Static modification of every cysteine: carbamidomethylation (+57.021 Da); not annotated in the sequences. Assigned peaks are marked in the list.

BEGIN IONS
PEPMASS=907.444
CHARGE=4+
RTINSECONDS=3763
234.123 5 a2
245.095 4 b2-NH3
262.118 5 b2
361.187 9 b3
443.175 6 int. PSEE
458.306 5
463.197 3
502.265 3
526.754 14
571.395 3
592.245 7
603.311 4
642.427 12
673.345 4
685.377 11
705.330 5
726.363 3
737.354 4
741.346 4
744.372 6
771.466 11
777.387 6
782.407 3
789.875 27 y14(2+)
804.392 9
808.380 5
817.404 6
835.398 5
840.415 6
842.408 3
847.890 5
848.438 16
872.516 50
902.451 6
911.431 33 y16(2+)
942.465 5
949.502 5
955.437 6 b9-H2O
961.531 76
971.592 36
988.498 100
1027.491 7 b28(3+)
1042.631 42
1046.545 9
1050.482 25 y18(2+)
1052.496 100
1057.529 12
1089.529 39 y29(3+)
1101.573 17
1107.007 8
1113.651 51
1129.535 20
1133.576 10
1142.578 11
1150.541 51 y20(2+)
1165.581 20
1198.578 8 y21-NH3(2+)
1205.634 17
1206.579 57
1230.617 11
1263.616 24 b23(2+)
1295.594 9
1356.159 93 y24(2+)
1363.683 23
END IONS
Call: NFVPSEEIGQLLSLYDKDGAMAFEDRPGVWSR
Est. probability: 0.90
Mods: none
Formula: C162H244N42O51S
Monoisotopic mass: 3625.7511 Da
Explained intensity: 29%
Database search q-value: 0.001
Observed mass: 3625.747 Da
Residues the ladder does not order: N1-F2, P4-I8, G9-L12, S13-L14, Y15-D16, K17-D18, G19-F23, E24-G28, V29-R32
Apparently also in the isolation window: VAMLSYSTLGSGAGPDVAAVTEAIAIVR [z=3] - y4 458.306, b5 502.265, y5 571.395, y6 642.427, y7 771.466, y8 872.516, y9 971.592

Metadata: The sample analysed here came from Polytomella sp. SAG 198.80. Sample conditions: strain: SAG 198.80; material: cells; medium: HBP medium with butyrate (1 gC/L); time: exponential growth phase. The digesting enzyme was trypsin. Note that the instrument was Q Exactive HF.